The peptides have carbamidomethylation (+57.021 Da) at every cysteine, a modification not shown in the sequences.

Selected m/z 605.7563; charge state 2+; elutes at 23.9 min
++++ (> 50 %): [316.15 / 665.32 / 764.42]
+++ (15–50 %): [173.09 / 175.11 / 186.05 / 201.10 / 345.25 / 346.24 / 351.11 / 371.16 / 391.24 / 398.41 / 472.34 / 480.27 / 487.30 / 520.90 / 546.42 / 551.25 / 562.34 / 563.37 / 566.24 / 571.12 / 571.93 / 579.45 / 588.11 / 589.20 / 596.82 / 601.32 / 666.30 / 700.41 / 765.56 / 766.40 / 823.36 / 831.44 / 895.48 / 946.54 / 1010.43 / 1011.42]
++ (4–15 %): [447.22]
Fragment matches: 351.11 [y3 +M[Oxidation]GK], 480.27 [y4 +E], 551.25 [y5 +A], 665.32 [y6 +N], 764.42 [y7 +V], 895.48 [y8 +M], 1010.43 [y9 +D], 201.10 [b2 +AE], 316.15 [b3 +D], 447.22 [b4 +M], 186.05 [y2-H2O], 173.09 [a2], 596.82 [parent-H2O^2], 666.30 [y6 M+1], 765.56 [y7 M+1], 1011.42 [y9 M+1]
Rank 1: AEDMVNAEM[Oxidation]GK
Posterior probability: 99%
Mass error: -2.1 ppm | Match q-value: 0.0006 | Stretches of unproven order: A1-E2, M9-K11

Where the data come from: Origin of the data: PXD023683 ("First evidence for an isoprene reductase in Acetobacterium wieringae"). The sample: organism: enrichment culture (Acetobacterium wieringae and Comamonas sp.); material: cells; medium: H2/bicarbonate minimal medium; treatment: isoprene; time: 10 days. The protease here was trypsin. MS2 spectra: HCD, acquired on Orbitrap Fusion Lumos. Expect fragment mass errors of up to 0.5 m/z.